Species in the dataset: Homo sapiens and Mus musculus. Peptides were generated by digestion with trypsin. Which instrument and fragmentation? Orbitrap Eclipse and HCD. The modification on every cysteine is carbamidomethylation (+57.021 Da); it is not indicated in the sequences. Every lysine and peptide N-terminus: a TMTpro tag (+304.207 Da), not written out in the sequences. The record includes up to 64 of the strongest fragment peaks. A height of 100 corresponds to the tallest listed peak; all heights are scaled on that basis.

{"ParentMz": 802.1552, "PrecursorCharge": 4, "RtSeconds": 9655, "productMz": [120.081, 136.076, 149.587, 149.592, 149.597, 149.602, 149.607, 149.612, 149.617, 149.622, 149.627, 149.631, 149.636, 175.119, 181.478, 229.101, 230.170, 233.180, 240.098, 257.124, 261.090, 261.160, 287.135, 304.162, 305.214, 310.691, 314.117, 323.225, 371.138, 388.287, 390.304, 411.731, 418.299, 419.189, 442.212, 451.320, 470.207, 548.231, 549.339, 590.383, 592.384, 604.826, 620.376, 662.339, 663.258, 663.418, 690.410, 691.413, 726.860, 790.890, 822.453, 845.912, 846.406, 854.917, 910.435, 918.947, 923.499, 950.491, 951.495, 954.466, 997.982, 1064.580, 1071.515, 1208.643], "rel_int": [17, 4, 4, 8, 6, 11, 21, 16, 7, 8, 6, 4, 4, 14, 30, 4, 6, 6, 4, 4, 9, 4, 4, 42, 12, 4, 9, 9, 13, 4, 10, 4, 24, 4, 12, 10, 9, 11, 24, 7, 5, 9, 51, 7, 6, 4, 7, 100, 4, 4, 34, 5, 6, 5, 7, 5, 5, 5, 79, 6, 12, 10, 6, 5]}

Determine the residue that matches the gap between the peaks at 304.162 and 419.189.
Subtraction gives 115.027, which matches the residue mass of aspartate (D) (115.027).

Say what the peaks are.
[(175.119, "y1 +R"), (304.162, "y2 +E"), (419.189, "y3 +D"), (548.231, "y4 +E"), (663.258, "y5 +D"), (1208.643, "y7 +IK"), (604.826, "y7²⁺"), (662.339, "y8²⁺ +D"), (726.860, "y9²⁺ +E"), (790.890, "y10²⁺ +Q"), (854.917, "y11²⁺ +Q"), (918.947, "y12²⁺ +Q"), (954.466, "y13²⁺ +A"), (997.982, "y14²⁺ +S"), (1071.515, "y15²⁺ +F"), (418.299, "b1 +L"), (549.339, "b2 +M"), (620.376, "b3 +A"), (691.413, "b4 +A"), (822.453, "b5 +M"), (951.495, "b6 +E"), (1064.580, "b7 +I"), (287.135, "y2-NH3"), (845.912, "y11-H2O²⁺"), (846.406, "y11-NH3²⁺"), (910.435, "y12-NH3²⁺"), (390.304, "a1"), (592.384, "a3"), (663.418, "a4"), (923.499, "a6"), (257.124, "internal QQ"), (261.090, "internal ME"), (261.160, "internal IF"), (120.081, "imm. F"), (305.214, "tag ion")]

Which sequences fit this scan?
LMAAMEIFSAQQQEDIKDEDER
Probability correct: 99%

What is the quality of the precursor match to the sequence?
The m/z calculates to 802.1555, so the error is -0.3 ppm.

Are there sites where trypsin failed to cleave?
Missed cleavages: 1; C-terminal to K17.

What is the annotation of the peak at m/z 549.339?
What appears at m/z 549.339 is b2, namely the first 2 residues (LM), charge 1+.

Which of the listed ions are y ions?
y1, y2, y3, y4, y5, y7, y8, y9, y10, y11, y12, y13, y14 and y15.